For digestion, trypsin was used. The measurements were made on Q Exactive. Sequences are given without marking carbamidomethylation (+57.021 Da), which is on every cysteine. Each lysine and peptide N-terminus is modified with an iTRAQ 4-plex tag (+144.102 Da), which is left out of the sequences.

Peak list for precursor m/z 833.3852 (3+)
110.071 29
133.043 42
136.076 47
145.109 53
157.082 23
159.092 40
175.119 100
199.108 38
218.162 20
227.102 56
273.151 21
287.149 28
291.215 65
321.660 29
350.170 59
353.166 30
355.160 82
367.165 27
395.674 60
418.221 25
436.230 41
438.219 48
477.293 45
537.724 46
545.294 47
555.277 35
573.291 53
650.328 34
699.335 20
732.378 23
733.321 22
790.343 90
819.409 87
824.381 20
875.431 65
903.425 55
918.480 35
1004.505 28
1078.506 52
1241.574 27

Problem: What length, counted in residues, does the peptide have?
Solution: It contains 20 residues.

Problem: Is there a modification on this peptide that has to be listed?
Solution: No reportable modification.

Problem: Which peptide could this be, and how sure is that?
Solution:
1. FGSHCGIPEQYCVSGVNTWR [0.99]

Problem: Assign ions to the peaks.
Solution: {"y1": 175.12, "y6": 732.38, "y7": 819.41, "y8": 918.48, "y9": 1078.51, "y10": 1241.57, "b3": 436.23, "b4": 573.29, "b4^2+": 287.15, "b5": 733.32, "b5^2+": 367.17, "b6": 790.34, "b6^2+": 395.67, "b7": 903.43, "b3-H2O": 418.22, "b4-H2O": 555.28, "a4": 545.29, "a7": 875.43, "internal-PE-CO": 199.11, "internal-PE": 227.10, "internal-PEQ": 355.16, "imm(H)": 110.07, "imm(C(cam))": 133.04, "imm(Y)": 136.08, "imm(W)": 159.09, "whole tag": 145.11}

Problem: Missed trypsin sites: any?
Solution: No, none.